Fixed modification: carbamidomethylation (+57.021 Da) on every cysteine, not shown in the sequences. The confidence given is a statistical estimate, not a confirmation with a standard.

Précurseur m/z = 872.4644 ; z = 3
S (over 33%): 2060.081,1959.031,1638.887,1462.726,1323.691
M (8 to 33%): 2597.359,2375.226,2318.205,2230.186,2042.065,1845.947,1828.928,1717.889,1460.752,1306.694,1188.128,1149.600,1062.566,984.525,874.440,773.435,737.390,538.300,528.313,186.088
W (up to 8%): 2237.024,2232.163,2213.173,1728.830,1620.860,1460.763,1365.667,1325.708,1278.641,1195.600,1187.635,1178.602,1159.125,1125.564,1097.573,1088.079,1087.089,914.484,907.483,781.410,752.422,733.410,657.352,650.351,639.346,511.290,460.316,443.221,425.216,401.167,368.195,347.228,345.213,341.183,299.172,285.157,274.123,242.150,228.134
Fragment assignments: y(3) +TVK (347.228); y(4) +L (460.316); y(7) +SGE (733.410); y(12) (1323.691); y(13) +H (1460.752); y(16) +GTV (1717.889); y(17) +Q (1845.947); y(18) +L (1959.031); y(19) +T (2060.081); y(20)^2 +L (1087.089); y(21) +G (2230.186); b(3) +AGL (242.150); b(4) +G (299.172); b(6) +SG (443.221); b(8) +LT (657.352); y(17)-NH3 (1828.928); y(19)-H2O (2042.065); y(21)-NH3 (2213.173); b(5)-H2O (368.195); b(6)-H2O (425.216); b(7)-H2O (538.300); b(8)-H2O (639.346); internal QG (186.088); internal LN (228.134)
ID: AGLGSGLTLQGTVHPELNHSGELTVK (0.99)
Mods: none
Molecular formula: C113H187N33O38
Calculated monoisotopic mass: 2614.3715 Da
Intensity explained: 45%
Bonds covered: 13 of 25
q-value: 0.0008
Neutral mass: 2614.371 Da
Stretches of unproven order: A1-L3, G11-V13, P15-H19, S20-E22, T24-K26

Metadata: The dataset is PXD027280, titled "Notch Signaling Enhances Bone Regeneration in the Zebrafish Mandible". organism=Danio rerio. Conditions of this sample: material: regenerating mandible tissue. Digestion enzyme: trypsin. The instrument used was Q Exactive HF. Peaks come from MaxQuant's processed lists, in which most multiply charged fragments are given as 1+.